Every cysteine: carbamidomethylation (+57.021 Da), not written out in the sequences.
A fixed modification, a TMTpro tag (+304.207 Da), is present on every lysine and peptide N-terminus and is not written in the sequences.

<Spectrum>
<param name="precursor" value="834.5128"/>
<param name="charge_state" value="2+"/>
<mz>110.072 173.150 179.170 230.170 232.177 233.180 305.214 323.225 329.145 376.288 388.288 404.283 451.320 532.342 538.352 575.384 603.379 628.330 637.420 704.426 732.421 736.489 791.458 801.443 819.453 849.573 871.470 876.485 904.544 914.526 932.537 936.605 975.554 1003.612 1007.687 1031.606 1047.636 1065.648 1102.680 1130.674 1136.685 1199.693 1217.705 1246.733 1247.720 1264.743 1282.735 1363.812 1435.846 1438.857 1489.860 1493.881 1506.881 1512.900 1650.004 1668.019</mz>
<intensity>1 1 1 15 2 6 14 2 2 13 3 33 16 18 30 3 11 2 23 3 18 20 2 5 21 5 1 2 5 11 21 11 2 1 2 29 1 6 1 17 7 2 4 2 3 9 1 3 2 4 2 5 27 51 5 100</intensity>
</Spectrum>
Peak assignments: 305.21 is tag ion, 329.15 is int QAE, 376.29 is a1, 404.28 is b1, 451.32 is y1, 532.34 is b2, 538.35 is y2, 575.38 is a3, 603.38 is b3, 637.42 is y3, 704.43 is a4, 732.42 is b4, 736.49 is y4, 791.46 is a5, 801.44 is b5-H2O, 819.45 is b5, 849.57 is y5, 904.54 is a6, 914.53 is b6-H2O, 932.54 is b6, 936.61 is y6, 1003.61 is a7, 1031.61 is b7, 1047.64 is y7-H2O, 1065.65 is y7, 1102.68 is a8, 1130.67 is b8, 1136.69 is y8, 1199.69 is b9-H2O, 1217.71 is b9, 1246.73 is y9-H2O, 1247.72 is y9-NH3, 1264.74 is y9, 1668.02 is prec
Peptide: VQAESIVVSK - very high
PTMs: only the fixed ones | Share of listed intensity explained: 77% | Bonds covered: 9 of 9 | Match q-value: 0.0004 | Neutral mass: 1667.011 Da | Residues the ladder does not order: none

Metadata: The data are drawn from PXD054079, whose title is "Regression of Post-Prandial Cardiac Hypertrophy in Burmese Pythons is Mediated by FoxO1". Origin (species): Python bivittatus. The sample: material: heart ventricle tissue; mixed: pooled feeding timepoints (TMT multiplex). The sample was digested using trypsin. The mass spectrometer used for acquisition was Q Exactive HF-X. The peak lists were processed by MaxQuant, which moves fragments of known charge to their 1+ m/z.